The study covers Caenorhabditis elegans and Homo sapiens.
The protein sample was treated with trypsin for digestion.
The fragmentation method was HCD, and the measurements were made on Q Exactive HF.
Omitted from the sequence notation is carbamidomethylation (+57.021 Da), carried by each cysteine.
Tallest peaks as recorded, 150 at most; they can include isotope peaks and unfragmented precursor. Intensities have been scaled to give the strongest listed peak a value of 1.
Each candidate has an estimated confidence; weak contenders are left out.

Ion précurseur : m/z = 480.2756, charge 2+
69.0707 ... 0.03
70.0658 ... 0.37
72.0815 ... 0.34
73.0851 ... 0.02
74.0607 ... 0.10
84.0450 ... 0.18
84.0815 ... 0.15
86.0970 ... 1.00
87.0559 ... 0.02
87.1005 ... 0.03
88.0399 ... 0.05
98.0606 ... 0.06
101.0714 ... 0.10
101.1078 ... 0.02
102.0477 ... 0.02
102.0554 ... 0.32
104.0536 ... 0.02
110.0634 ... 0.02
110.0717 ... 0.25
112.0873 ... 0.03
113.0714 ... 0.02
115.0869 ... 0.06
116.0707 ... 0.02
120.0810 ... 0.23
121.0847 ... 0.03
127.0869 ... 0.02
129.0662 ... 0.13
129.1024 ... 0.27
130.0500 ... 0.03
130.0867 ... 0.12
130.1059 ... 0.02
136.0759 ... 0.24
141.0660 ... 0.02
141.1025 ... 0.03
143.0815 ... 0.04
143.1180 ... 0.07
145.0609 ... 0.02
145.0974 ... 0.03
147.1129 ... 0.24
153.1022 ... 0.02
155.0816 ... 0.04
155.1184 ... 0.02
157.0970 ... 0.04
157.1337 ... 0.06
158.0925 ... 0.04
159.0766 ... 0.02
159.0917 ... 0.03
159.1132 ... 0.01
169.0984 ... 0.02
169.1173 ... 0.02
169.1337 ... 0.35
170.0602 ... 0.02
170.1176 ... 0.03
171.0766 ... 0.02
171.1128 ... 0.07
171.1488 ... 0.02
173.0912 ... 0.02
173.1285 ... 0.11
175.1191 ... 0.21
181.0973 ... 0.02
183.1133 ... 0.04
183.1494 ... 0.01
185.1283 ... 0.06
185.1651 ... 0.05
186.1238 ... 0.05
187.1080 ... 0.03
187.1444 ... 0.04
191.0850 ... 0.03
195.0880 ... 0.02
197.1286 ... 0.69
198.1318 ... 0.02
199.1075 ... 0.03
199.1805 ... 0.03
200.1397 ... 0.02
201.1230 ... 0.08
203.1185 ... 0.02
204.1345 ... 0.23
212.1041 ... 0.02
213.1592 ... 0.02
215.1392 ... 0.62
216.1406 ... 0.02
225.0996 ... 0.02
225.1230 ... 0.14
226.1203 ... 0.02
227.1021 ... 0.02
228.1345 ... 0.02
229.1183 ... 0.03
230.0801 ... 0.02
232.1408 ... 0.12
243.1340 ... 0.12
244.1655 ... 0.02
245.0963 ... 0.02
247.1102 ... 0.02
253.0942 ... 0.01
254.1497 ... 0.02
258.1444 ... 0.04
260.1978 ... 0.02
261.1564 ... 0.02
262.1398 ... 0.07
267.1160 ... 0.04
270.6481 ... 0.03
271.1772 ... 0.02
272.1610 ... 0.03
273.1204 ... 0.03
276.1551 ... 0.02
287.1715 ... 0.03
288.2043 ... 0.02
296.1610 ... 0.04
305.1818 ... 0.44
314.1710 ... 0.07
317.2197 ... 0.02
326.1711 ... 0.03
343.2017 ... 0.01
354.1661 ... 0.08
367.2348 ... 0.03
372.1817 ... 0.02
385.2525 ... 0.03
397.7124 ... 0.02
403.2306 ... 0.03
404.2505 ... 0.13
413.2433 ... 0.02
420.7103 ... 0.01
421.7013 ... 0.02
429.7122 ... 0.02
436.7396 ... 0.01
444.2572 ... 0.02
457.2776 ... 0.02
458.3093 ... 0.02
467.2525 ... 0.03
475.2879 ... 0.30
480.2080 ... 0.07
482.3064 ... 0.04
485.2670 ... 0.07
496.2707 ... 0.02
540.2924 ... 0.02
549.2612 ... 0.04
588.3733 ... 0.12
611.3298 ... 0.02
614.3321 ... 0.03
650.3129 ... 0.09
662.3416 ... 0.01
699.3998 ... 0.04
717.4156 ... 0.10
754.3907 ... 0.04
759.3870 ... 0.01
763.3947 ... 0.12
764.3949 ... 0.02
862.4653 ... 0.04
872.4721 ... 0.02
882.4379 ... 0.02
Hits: {"EIEIAVTGK": "very high"}
Modified residues: none
Mass error: +3.3 ppm
Matched intensity: 53%
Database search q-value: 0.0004
Protein: Fatty acid amide hydrolase 1 (faah-1, Q17449)
Residues: 564-572
Neutral mass: 958.537 Da
Order not fixed by the main ion series: E1-I2
Fragment matches:
  86.0970 L/I immonium
  215.1392 a2
  305.1818 y3
  72.0815 V immonium
  102.0554 a1
  475.2879 y5
  129.1024 y1-H2O
  147.1129 y1
  204.1345 y2
  84.0450 E-H2O immonium
  84.0815 K-NH3 immonium
  225.1230 b2-H2O
  404.2505 y4
  243.1340 b2
  130.0867 y1-NH3
  588.3733 y6
  173.1285 int. VT-CO
  717.4156 y7
  74.0607 T immonium
  354.1661 b3-H2O
  201.1230 int. VT
  171.1128 int. AV
  314.1710 int. EIA
  143.1180 int. AV-CO
  185.1283 int. IA
  157.1337 int. IA-CO
  186.1238 y2-H2O
  699.3998 y7-H2O
  258.1444 int. VTG
  183.1133 int. VT-H2O
  296.1610 int. EIA-H2O
  187.1080 y2-NH3
  87.1005 L/I immonium isotope
  287.1715 y3-H2O
  272.1610 int. AVT
  467.2525 b4-H2O
  159.0766 int. TG
  101.1078 K immonium
  141.0660 int. TG-H2O
  254.1497 int. AVT-H2O
  130.1059 y1-H2O isotope
  457.2776 y5-H2O
  73.0851 V immonium isotope
  216.1406 a2 isotope
  413.2433 int. EIAV